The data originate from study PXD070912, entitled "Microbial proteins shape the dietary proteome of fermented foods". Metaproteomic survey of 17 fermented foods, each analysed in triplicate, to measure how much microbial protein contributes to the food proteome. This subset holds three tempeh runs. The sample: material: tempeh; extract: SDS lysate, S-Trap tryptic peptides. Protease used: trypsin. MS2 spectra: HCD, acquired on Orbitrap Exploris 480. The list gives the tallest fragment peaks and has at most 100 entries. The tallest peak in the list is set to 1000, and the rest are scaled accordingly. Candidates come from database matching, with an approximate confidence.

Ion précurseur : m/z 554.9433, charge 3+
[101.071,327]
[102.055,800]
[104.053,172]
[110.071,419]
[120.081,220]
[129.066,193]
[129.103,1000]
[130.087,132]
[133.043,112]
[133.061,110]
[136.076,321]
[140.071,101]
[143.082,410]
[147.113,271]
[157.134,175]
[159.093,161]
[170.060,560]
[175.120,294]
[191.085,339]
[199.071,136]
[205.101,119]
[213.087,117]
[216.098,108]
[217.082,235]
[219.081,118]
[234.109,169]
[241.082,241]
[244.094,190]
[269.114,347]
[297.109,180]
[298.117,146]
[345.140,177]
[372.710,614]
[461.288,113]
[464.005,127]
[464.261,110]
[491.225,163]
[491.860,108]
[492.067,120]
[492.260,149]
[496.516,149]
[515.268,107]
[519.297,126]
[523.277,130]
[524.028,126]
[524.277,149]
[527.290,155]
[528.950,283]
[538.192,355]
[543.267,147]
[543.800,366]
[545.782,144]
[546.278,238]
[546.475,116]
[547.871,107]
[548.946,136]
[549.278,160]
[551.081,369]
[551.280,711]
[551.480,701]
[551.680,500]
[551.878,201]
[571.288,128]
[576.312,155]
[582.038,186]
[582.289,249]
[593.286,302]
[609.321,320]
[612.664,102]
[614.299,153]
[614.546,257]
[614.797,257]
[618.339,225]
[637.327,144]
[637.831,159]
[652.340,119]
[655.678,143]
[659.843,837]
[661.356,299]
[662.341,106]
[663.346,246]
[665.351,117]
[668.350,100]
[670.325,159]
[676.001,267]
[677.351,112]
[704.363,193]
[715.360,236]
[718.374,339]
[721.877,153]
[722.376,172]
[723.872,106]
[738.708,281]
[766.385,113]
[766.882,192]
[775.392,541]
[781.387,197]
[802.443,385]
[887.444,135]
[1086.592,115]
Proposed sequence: TN(deam)QTMGNIGEKAQAAK
Chance of being right: 90%
Calculated monoisotopic mass: 1661.8043 Da | Mass error: +2.3 ppm | Cleavages seen: 7 of 15 | Neutral mass: 1661.808 Da | Order not shown by the fragments: G6-I8, G9-A15
Peak labels: Imm-Q (101.071) | Imm-E (102.055) | Imm-M (104.053) | y1-H2O (129.103) | y1-NH3 (130.087) | y1 (147.113) | b2-H2O (199.071) | b2 (217.082) | b3 (345.140) | y11++ (543.800) | y12++ (609.321) | y13++ (659.843) | y14-NH3++ (715.360) | y14++ (723.872) | y15++ (781.387) | y8 (802.443) | y11 (1086.592)